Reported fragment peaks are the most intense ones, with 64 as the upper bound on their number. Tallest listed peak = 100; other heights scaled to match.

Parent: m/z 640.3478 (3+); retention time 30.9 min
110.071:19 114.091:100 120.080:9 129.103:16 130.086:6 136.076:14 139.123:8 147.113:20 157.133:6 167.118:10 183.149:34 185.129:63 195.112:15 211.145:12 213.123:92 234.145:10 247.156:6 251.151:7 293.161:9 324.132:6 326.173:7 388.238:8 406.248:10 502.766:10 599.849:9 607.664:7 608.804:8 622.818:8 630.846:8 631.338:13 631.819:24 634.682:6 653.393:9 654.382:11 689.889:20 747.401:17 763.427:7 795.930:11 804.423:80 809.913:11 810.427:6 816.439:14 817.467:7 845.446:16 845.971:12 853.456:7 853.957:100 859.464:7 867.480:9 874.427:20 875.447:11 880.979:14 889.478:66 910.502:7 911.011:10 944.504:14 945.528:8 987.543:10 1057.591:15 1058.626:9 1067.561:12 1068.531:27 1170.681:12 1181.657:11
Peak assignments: 147.113 is y1 +K | 944.504 is y7 | 1057.591 is y8 +L | 1170.681 is y9 +L | 689.889 is y11(2+) +AH | 747.401 is y12(2+) +D | 804.423 is y13(2+) +N | 853.957 is y14(2+) +V | 889.478 is y15(2+) +A | 213.123 is b2 +[Acetyl]-VA | 129.103 is y1-H2O | 130.086 is y1-NH3 | 845.446 is y14-NH3(2+) | 195.112 is b2-H2O | 114.091 is a1 | 185.129 is a2 | 251.151 is internal HL | 324.132 is internal DAH | 110.071 is imm(H) | 136.076 is imm(Y)
Putative peptide: [Acetyl]-VAVNDAHLLQYNHRVK
Probability correct: 0.99
Elemental formula: C85H135N27O24
Theoretical neutral mass: 1918.0173 Da
Mass error: +2.2 ppm
Matched intensity: 60%
Backbone bonds with an ion: 9 of 15
Protein: Galectin-3 (LGALS3, P17931)
Measured neutral mass: 1918.022 Da

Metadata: Derived from Homo sapiens. The proteins had been digested by trypsin. Tandem mass spectra were obtained by HCD.